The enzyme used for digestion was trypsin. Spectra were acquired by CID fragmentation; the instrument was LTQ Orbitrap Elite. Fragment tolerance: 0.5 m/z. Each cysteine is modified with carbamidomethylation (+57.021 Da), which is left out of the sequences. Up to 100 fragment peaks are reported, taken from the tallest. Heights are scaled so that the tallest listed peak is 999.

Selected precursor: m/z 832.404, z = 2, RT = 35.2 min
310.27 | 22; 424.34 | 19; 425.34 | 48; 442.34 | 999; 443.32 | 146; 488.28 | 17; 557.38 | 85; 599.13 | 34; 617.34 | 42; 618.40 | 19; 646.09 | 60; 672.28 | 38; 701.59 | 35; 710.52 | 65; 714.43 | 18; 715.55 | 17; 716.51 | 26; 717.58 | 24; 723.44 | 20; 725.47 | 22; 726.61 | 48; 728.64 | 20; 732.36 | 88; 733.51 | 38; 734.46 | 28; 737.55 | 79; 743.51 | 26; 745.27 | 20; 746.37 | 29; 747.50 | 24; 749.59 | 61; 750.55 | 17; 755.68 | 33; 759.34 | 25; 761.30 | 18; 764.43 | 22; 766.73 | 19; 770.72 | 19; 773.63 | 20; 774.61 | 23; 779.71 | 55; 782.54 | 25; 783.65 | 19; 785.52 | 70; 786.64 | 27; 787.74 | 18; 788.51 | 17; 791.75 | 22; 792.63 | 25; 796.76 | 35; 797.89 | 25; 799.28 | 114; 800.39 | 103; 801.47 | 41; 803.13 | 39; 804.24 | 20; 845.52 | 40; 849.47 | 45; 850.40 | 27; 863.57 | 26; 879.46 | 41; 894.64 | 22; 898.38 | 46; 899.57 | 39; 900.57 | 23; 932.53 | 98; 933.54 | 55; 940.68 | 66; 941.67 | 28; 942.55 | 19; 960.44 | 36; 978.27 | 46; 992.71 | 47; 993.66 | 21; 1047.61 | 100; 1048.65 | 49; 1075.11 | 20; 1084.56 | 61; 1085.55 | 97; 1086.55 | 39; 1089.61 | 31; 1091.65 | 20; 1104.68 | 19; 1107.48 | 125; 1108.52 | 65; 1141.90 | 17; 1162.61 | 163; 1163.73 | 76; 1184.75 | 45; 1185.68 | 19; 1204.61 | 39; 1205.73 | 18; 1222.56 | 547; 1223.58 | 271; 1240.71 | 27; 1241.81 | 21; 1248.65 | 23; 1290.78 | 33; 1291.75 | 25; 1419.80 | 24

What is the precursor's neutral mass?
A neutral mass of 1662.793 Da follows from (m/z − 1.00728) × 2.

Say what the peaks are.
442.34 (y4); 557.38 (y5 +D); 785.52 (y7 +LD); 932.53 (y8 +F); 1047.61 (y9 +D); 1162.61 (y10 +D); 1290.78 (y11 +K); 1419.80 (y12 +E); 617.34 (b5); 732.36 (b6 +D); 879.46 (b7 +F); 1107.48 (b9 +LD); 1222.56 (b10 +D); 425.34 (y4-NH3); 1089.61 (b9-H2O); 1204.61 (b10-H2O); 443.32 (y4 isotope); 618.40 (b5 isotope); 733.51 (b6 isotope); 786.64 (y7 isotope); 933.54 (y8 isotope); 1048.65 (y9 isotope); 1108.52 (b9 isotope); 1163.73 (y10 isotope); 1205.73 (b10-H2O isotope); 1223.58 (b10 isotope); 1291.75 (y11 isotope)

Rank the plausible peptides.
{"MLEKDDFLDDPGLR": "99%"}

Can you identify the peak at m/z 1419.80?
m/z 1419.80 is labelled y12, which refers to the last 12 residues (EKDDFLDDPGLR), charge 1+.

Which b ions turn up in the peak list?
b5, b6, b7, b9 and b10.

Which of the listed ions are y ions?
y4, y5, y7, y8, y9, y10, y11 and y12.